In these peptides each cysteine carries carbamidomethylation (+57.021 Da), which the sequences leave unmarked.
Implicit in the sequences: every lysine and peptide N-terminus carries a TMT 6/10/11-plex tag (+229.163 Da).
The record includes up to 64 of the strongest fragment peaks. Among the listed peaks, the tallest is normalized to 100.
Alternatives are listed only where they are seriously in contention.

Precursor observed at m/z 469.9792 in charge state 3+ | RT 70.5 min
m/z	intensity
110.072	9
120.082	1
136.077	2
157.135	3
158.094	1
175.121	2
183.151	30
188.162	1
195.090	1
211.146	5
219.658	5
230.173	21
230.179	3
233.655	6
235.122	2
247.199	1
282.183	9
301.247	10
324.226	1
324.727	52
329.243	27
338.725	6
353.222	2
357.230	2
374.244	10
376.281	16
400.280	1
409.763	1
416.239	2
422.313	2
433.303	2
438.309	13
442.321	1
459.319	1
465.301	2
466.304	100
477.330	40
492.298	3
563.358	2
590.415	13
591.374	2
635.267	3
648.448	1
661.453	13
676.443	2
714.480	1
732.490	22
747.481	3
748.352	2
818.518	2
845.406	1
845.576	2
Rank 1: VHPIAAITK (99%)
Chemical formula: C60[13C]8H116N14[15N]2O15; Mass error: +10.1 ppm; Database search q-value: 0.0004; Organism: Desulfitobacterium hafniense; Measured neutral mass: 1406.916 Da
Assignments: 110.072 -> immonium H | 183.151 -> internal PI-CO | 211.146 -> internal PI | 230.173 -> intact tag | 233.655 -> b2²⁺ | 235.122 -> internal HP | 282.183 -> b3²⁺ | 301.247 -> a1 | 329.243 -> b1 | 338.725 -> b4²⁺ | 353.222 -> internal PIAA | 374.244 -> b5²⁺ | 376.281 -> y1 | 409.763 -> b6²⁺ | 438.309 -> a2 | 459.319 -> y2-H2O | 466.304 -> b2 | 477.330 -> y2 | 563.358 -> b3 | 590.415 -> y3 | 648.448 -> a4 | 661.453 -> y4 | 676.443 -> b4 | 714.480 -> y5-H2O | 732.490 -> y5 | 747.481 -> b5 | 818.518 -> b6 | 845.576 -> y6

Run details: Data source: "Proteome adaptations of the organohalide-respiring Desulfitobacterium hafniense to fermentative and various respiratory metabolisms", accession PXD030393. The origin of the sample is Desulfitobacterium hafniense DCB-2. The sample: strain: DCB-2; material: cells; extract: OFF-Gel peptide fraction; fraction: 12. Protease used: trypsin. Fragment spectra were generated by HCD and measured on Orbitrap Fusion Lumos.